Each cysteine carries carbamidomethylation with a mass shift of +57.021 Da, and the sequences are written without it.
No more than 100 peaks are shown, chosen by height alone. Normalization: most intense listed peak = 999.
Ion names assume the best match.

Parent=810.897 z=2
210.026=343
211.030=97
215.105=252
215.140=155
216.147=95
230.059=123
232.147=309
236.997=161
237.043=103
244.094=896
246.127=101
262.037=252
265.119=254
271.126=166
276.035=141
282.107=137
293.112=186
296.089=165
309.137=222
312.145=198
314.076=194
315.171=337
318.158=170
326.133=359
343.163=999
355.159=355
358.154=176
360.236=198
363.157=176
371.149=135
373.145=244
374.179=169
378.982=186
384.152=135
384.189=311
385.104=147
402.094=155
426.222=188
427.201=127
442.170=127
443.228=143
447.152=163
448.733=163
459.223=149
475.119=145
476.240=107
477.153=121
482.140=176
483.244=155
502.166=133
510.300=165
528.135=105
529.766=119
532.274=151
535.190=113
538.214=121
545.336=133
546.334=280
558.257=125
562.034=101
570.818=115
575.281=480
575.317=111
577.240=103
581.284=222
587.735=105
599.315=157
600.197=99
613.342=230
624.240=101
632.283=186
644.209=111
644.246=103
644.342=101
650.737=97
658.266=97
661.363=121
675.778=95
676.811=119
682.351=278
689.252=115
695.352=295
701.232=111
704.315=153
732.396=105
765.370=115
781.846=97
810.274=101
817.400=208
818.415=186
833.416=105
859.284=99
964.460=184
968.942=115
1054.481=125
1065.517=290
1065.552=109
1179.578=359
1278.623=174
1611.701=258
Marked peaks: y5 at 575.281 | y6 +E at 704.315 | y7 +L at 817.400 | y8 +F at 964.460 | y9 +T at 1065.517 | y10 +N at 1179.578 | y11 +V at 1278.623 | b2 +VD at 215.105 | b3 +Q at 343.163 | y3-NH3 at 384.189 | y5-NH3 at 558.257 | y10-H2O^2 at 581.284 | b3-NH3 at 326.133 | a3 at 315.171
Top hit: VDQVNTFLESSPER
Reliability: 99%
Mods: none | Elemental formula: C69H109N19O26 | Monoisotopic mass: 1619.7791 Da | Bonds covered: 8 of 13 | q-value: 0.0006 | Protein: Acyl-coenzyme A oxidase (POX1, P13711) | Neutral mass: 1619.779 Da | Order not shown by the fragments: V1-D2, S10-R14

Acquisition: The sample was taken from Saccharomyces cerevisiae. Conditions of this sample: material: mitochondria. The protease here was trypsin. Instrument for these spectra: impact II. The peak lists were processed by MaxQuant, which moves fragments of known charge to their 1+ m/z.